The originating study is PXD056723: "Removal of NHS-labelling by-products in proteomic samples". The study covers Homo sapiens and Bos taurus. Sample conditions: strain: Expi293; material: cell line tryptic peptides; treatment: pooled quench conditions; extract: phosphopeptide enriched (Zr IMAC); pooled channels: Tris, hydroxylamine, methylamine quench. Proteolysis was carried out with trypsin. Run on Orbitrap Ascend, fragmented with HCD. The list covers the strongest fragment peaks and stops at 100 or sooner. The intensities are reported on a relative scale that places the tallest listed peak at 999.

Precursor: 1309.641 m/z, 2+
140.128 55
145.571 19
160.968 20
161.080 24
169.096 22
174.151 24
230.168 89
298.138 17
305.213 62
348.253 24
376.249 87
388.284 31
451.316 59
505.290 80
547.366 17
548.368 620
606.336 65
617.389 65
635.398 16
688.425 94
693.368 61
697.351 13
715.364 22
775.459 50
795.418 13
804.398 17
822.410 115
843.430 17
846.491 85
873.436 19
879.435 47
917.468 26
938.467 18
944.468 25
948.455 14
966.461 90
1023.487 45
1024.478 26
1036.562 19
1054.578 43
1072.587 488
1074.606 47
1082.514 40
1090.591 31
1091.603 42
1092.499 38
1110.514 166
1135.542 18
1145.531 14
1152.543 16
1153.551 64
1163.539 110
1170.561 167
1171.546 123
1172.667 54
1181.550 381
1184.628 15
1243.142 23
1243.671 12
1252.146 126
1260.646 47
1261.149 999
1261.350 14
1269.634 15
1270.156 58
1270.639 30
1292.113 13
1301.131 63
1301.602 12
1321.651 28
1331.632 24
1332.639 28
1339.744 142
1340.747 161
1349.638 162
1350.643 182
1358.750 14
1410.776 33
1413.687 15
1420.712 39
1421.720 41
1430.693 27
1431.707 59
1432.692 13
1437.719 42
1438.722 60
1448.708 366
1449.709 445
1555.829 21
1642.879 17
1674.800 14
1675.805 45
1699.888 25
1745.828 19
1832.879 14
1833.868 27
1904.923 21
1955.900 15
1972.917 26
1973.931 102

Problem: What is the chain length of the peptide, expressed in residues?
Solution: It contains 21 residues.

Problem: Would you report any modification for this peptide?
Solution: Yes, this peptide has a TMTpro tag on the N-terminus, phosphorylation on S19 and a TMTpro tag on K21.

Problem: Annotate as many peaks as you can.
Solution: 451.316 [y1] | 548.368 [y2] | 715.364 [y3] | 873.436 [y5] | 944.468 [y6] | 1170.561 [y8] | 1269.634 [y9] | 1437.719 [y11] | 376.249 [b1] | 505.290 [b2] | 606.336 [b3] | 693.368 [b4] | 822.410 [b5] | 879.435 [b6] | 966.461 [b7] | 1023.487 [b8] | 1110.514 [b9] | 1181.550 [b10] | 1349.638 [b12] | 1448.708 [b13] | 1674.800 [b15] | 1745.828 [b16] | 1832.879 [b17] | 617.389 [y3-H3PO4] | 697.351 [y3-H2O] | 688.425 [y4-H3PO4] | 775.459 [y5-H3PO4] | 846.491 [y6-H3PO4] | 1072.587 [y8-H3PO4] | 1152.543 [y8-H2O] | 1339.744 [y11-H3PO4] | 1410.776 [y12-H3PO4] | 804.398 [b5-H2O] | 948.455 [b7-H2O] | 1092.499 [b9-H2O] | 1163.539 [b10-H2O] | 1331.632 [b12-H2O] | 1430.693 [b13-H2O] | 1972.917 [b19-H3PO4] | 348.253 [a1] | 938.467 [a7] | 1082.514 [a9] | 1153.551 [a10] | 1321.651 [a12] | 1420.712 [a13] | 1260.646 [prec-H3PO4++] | 1301.131 [prec-NH3++] | 169.096 [internal AP] | 298.138 [internal PEA] | 305.213 [cleaved tag] | 1332.639 [b12-H2O iso1] | 1340.747 [y11-H3PO4 iso1] | 1350.643 [b12 iso1] | 1421.720 [a13 iso1] | 1438.722 [y11 iso1] | 1449.709 [b13 iso1] | 1833.868 [b17 iso1]

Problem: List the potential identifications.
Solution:
  (+304.21)-AETSEGSGSAPAVPEASAS(+79.97)PK(+304.21) (0.99)

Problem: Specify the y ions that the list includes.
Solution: y1, y2, y3, y5, y6, y8, y9 and y11.

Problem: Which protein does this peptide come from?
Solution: Methyl-CpG-binding protein 2 (MECP2, P51608, Homo sapiens), residues 62 to 82 (not unique: other genes encoding it, 1).